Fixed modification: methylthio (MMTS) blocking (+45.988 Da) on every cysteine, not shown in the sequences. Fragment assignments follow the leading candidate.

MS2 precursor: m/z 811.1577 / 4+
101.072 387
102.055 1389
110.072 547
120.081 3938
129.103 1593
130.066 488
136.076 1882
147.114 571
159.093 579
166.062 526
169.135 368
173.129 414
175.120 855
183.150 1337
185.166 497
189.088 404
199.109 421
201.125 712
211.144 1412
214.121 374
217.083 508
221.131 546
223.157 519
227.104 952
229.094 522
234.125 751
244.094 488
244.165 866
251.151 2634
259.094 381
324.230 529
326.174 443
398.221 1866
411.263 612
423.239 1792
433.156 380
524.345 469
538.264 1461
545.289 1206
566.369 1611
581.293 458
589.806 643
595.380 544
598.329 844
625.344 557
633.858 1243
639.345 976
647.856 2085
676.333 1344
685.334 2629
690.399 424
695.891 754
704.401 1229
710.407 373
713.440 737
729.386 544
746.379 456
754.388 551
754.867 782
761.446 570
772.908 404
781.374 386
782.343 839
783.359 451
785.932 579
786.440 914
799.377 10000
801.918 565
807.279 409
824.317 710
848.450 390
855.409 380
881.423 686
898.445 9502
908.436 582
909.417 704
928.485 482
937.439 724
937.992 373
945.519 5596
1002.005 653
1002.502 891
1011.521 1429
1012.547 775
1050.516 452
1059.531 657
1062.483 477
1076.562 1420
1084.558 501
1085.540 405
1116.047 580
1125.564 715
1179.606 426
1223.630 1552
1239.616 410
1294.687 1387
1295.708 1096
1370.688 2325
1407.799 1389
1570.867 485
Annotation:
mz,ion
175.12,y(1)
423.24,y(3)
538.26,y(4)
685.33,y(5)
799.38,y(6)
898.45,y(7)
1011.52,y(8)
1125.56,y(9)
1239.62,y(10)
211.14,b(2)
324.23,b(3)
411.26,b(4)
524.35,b(5)
595.38,b(6)
710.41,b(7)
598.33,b(11)(2+)
1294.69,b(12)
647.86,b(12)(2+)
1407.80,b(13)
704.40,b(13)(2+)
1570.87,b(14)
785.93,b(14)(2+)
1002.01,b(18)(2+)
1116.05,b(20)(2+)
781.37,y(6)-H2O
782.34,y(6)-NH3
881.42,y(7)-NH3
909.42,y(15)-NH3(2+)
589.81,b(11)-NH3(2+)
639.35,b(12)-NH3(2+)
695.89,b(13)-NH3(2+)
928.49,b(17)-H2O(2+)
1050.52,b(19)-NH3(2+)
183.15,a(2)
173.13,LS-CO internal
189.09,SE-CO internal
201.13,LS internal
214.12,NV internal
217.08,SE internal
229.09,NN internal
244.09,EN internal
259.09,EE internal
433.16,SSEE internal
102.06,imm. E
120.08,imm. F
136.08,imm. Y
786.44,b(14)(2+) isotope
1002.50,b(18)(2+) isotope
Peptide matches: {"LPLSLADKENNVIYSSEENNLVNFDTFR": "confident"}
Elemental formula: C143H221N37O49
Mass error: +2.4 ppm
Explained intensity: 58%
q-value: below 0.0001
Organism: Saccharomyces cerevisiae
Observed mass: 3240.602 Da
Stretches of unproven order: L1-P2, K8-N11, S15-E18, T26-F27

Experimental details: Species: Saccharomyces cerevisiae. Digest: trypsin.